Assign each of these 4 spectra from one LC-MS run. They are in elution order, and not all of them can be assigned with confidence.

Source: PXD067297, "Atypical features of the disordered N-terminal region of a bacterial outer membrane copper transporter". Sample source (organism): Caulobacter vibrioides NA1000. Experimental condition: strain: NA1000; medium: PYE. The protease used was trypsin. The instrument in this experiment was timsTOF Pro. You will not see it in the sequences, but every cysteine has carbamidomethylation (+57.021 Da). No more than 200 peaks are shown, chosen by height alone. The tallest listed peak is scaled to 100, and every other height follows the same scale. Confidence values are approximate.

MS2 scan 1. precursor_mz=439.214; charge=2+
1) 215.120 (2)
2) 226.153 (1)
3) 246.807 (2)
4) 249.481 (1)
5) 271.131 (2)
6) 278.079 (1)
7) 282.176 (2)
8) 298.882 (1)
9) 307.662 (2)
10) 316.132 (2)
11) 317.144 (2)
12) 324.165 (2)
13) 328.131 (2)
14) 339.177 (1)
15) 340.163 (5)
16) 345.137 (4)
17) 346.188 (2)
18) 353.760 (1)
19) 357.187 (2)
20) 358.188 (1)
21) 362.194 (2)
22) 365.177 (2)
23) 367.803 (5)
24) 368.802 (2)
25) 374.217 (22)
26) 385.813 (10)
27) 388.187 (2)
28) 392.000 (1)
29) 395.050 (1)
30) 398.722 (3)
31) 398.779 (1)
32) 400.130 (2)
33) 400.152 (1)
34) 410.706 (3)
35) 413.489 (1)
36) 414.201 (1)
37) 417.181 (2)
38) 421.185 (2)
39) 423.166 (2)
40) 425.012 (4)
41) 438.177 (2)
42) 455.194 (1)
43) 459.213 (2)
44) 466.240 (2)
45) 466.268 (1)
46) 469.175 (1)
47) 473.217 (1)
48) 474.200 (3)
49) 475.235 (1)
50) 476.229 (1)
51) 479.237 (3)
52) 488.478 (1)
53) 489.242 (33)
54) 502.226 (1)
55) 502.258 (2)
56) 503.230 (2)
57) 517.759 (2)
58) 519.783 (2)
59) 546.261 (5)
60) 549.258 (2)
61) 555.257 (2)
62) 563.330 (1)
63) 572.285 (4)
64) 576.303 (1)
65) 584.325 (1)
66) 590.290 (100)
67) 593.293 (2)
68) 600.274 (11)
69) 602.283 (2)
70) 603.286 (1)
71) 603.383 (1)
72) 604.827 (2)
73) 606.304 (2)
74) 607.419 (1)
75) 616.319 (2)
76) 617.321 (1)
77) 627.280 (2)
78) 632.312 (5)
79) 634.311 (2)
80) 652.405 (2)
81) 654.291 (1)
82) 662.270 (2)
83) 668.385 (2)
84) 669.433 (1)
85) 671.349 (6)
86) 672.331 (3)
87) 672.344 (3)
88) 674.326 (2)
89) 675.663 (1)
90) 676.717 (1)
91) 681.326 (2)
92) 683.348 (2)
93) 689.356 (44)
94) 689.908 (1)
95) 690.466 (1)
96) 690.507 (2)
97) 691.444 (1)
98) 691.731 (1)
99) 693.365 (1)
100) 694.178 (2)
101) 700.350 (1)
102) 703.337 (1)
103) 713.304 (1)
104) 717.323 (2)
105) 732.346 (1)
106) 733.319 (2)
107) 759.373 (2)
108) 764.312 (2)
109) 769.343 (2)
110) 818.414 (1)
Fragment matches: 374.217 [y3 +QAR] | 489.242 [y4 +D] | 590.290 [y5 +T] | 689.356 [y6 +V] | 410.706 [y7++ +M] | 357.187 [y3-NH3] | 572.285 [y5-H2O] | 671.349 [y6-H2O] | 672.331 [y6-NH3] | 358.188 [y3-NH3 iso1]
Candidate: GMVTDQAR - firm, 99%
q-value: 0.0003

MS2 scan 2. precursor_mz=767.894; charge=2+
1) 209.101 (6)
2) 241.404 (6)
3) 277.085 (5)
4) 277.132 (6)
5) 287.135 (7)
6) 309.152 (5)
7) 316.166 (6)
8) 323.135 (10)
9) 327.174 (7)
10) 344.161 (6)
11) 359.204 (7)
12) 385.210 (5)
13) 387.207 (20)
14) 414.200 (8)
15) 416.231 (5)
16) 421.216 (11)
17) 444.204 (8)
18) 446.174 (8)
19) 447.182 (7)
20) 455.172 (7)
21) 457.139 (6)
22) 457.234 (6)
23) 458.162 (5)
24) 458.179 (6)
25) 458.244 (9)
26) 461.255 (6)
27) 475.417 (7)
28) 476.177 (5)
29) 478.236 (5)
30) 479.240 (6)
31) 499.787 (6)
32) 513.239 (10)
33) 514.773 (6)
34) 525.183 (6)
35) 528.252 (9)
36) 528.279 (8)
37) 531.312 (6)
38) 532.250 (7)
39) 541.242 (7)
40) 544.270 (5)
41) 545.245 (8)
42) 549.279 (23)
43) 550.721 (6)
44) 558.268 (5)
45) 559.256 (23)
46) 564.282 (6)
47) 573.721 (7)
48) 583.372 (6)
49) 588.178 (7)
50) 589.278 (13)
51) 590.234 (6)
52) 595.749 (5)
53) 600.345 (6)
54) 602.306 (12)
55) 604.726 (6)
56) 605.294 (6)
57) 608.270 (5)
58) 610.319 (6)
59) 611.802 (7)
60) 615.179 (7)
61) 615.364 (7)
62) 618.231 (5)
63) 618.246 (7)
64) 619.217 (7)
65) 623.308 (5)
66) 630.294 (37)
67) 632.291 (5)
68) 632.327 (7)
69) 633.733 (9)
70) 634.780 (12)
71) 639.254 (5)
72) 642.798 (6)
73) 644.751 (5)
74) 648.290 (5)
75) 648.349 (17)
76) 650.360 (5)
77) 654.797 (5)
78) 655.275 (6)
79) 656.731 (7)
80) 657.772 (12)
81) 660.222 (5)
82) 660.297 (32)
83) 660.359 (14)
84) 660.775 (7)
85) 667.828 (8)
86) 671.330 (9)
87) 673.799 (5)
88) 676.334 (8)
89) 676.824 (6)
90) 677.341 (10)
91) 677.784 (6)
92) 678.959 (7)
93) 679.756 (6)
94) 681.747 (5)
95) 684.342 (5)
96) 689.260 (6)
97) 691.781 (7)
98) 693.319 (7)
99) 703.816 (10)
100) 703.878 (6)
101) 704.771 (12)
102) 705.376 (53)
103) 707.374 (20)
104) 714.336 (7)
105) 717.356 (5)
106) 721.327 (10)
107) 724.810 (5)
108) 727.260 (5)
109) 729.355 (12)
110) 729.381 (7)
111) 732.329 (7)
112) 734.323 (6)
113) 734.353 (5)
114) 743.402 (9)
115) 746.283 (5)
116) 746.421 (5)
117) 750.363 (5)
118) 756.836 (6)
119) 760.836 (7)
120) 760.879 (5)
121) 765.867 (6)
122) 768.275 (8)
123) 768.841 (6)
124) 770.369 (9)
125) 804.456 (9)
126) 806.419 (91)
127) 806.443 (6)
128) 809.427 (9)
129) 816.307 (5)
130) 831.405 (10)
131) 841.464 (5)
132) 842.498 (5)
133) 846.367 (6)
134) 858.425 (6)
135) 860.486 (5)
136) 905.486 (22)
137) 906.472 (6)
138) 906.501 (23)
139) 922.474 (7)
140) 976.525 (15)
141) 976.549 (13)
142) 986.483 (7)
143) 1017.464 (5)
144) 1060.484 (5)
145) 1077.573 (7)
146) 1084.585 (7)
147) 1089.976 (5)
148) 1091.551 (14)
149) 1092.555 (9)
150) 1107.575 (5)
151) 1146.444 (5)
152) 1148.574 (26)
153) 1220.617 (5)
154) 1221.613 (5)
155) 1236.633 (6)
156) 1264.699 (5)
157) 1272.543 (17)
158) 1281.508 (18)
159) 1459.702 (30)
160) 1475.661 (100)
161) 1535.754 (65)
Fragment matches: 421.216 [y3 +VM[Oxidation]R] | 549.279 [y4 +Q] | 648.349 [y5 +V] | 705.376 [y6 +G] | 806.419 [y7 +T] | 905.486 [y8 +V] | 976.525 [y9 +A] | 1091.551 [y10 +D] | 1148.574 [y11 +G] | 610.319 [y12++ +A] | 316.166 [b3 +AIM] | 387.207 [b4 +A] | 559.256 [b6 +GD] | 630.294 [b7 +A] | 729.355 [b8 +V] | 986.483 [b11 +TGV] | 532.250 [y4-NH3] | 541.242 [b6-H2O] | 1092.555 [y10 iso1]
Candidate: AIMAGDAVTGVQVM[Oxidation]R - firm, 99%
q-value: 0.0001

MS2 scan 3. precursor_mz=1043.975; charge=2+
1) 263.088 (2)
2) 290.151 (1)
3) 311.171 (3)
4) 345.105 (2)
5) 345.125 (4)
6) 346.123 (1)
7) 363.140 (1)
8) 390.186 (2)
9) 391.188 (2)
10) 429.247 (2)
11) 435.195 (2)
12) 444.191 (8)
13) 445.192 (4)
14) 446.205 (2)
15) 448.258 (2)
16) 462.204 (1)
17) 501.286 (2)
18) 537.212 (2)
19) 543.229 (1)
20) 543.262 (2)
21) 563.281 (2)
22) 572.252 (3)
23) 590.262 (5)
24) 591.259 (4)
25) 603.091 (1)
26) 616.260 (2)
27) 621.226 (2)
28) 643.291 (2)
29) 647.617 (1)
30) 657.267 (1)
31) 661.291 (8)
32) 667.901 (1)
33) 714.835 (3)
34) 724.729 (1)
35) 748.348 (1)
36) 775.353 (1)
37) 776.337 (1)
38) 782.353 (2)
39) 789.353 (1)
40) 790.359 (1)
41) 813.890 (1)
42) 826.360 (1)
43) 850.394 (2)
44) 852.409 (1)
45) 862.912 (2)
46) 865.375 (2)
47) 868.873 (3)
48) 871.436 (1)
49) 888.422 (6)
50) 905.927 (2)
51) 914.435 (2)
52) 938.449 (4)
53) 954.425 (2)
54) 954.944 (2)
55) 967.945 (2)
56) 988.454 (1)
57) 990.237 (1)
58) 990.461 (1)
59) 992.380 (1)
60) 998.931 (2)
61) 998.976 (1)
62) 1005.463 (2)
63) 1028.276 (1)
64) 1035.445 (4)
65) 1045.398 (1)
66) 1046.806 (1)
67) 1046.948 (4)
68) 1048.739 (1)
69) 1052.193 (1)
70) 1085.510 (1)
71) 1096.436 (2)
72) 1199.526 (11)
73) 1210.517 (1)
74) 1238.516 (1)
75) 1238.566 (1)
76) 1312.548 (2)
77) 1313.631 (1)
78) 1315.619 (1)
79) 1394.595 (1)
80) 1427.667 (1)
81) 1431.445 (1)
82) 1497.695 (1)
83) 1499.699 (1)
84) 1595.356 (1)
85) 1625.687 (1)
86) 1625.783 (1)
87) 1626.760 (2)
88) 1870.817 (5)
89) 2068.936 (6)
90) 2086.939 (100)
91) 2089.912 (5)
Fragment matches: 448.258 [y4] | 563.281 [y5 +D] | 850.394 [y8 +SEA] | 1199.526 [y11 +DFS] | 1497.695 [y14 +ANL] | 862.912 [y16++ +VQ] | 363.140 [b3 +TCT] | 462.204 [b4 +V] | 590.262 [b5 +Q] | 661.291 [b6 +A] | 775.353 [b7 +N] | 888.422 [b8 +L] | 345.125 [b3-H2O] | 444.191 [b4-H2O] | 572.252 [b5-H2O] | 643.291 [b6-H2O] | 1035.445 [precursor-NH3++] | 2086.939 [precursor] | 445.192 [b4-H2O iso1] | 591.259 [b5 iso1]
Candidate: TCTVQANLDFSSEADMVAK - good, 90%
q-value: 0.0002

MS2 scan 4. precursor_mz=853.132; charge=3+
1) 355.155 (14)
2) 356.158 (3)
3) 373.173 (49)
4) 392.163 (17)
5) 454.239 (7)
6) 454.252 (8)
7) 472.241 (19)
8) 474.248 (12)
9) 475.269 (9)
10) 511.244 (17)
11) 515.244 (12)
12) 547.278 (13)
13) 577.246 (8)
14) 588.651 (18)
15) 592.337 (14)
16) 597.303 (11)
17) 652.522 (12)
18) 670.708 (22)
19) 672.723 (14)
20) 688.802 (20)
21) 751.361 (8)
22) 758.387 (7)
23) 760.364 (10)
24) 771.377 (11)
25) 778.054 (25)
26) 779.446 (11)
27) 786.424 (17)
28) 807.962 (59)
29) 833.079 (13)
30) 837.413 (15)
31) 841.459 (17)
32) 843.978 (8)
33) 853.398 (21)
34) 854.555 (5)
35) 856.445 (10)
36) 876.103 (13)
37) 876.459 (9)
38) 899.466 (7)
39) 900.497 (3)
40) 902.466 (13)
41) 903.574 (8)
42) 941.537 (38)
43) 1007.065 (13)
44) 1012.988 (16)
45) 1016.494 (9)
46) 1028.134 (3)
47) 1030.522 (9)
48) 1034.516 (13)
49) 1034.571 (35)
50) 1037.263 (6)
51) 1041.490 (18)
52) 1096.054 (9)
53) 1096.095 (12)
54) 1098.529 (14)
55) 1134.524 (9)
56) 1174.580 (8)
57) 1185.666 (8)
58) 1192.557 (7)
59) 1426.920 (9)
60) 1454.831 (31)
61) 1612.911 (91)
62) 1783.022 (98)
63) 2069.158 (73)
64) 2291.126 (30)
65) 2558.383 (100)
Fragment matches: 1454.831 [y15] | 1612.911 [y17 +GT] | 1783.022 [y19 +VA] | 941.537 [y20++ +V] | 1034.571 [y22++ +GE] | 547.278 [b6] | 373.173 [b4-H2O] | 472.241 [b5-H2O] | 856.445 [b9-H2O] | 1034.516 [b23-H2O++]
Candidate: TSTTVGEVVAGTPAAAAGFKPGDVILK - tentative, 60%; another sequence or form - tentative, 40%